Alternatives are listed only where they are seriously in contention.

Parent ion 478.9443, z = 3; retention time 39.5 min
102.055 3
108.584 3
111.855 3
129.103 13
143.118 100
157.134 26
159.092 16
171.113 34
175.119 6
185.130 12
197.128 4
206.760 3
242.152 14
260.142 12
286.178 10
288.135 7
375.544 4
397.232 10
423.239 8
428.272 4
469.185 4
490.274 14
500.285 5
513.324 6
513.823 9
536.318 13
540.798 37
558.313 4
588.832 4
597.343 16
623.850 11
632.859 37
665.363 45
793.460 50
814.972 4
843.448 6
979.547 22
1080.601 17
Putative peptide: GLAITWKELFTR, secure
Chemical formula: C68H107N17O17; Calculated monoisotopic mass: 1433.8031 Da; Precursor mass error: +5.6 ppm; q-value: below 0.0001; Neutral mass: 1433.811 Da
Fragment assignments: 102.055 -> imm. E, 143.118 -> a2, 157.134 -> internal LA-CO, 159.092 -> imm. W, 171.113 -> b2, 175.119 -> y1, 185.130 -> internal LA, 242.152 -> b3, 260.142 -> internal TW-CO, 286.178 -> internal AIT, 288.135 -> internal TW, 397.232 -> y6++, 423.239 -> y3, 490.274 -> y7++, 536.318 -> y4, 540.798 -> y8++, 588.832 -> y9-NH3++, 597.343 -> y9++, 623.850 -> y10-H2O++, 632.859 -> y10++, 665.363 -> y5, 793.460 -> y6, 979.547 -> y7, 1080.601 -> y8

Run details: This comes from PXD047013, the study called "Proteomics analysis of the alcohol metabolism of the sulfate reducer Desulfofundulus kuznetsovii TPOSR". The material is from Desulfofundulus sp. TPOSR. The sample: strain: TPOSR (DSM 110707); genome: GCF_011393055.1; material: cells; treatment: lactate (20 mM) as electron donor; time: mid-exponential phase. The digestion used trypsin. Run on Orbitrap Exploris 480, fragmented with HCD.